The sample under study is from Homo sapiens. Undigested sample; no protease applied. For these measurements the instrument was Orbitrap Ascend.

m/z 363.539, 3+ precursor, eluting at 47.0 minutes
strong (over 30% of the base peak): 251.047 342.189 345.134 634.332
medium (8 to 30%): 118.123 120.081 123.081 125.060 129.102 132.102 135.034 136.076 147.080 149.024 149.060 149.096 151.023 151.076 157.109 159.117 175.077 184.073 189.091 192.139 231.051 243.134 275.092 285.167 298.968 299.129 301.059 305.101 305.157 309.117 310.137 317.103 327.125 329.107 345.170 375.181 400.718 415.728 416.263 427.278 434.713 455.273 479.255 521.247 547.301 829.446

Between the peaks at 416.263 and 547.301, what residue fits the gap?
That is a gap of 131.038, so it matches methionine (M) (residue mass 131.040).

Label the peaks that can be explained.
132.102 y1 | 416.263 y3 | 547.301 y4 | 634.332 y5 | 285.167 b2 | 342.189 b3 | 455.273 b4 | 829.446 b7 | 479.255 b8(2+) | 243.134 y2-17 | 427.278 a4 | 375.181 internal SMR

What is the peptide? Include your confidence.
{"RQGLSMRQI": "confident, 99%"}

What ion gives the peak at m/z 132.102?
The ion observed at m/z 132.102 is y1. It represents the last residue (I), charge 1+.

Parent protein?
Small ubiquitin-related modifier 3 (SUMO3, P55854), residues 49 to 57; number of other genes with the same peptide: 1.

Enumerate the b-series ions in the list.
b2, b3, b4, b7 and b8.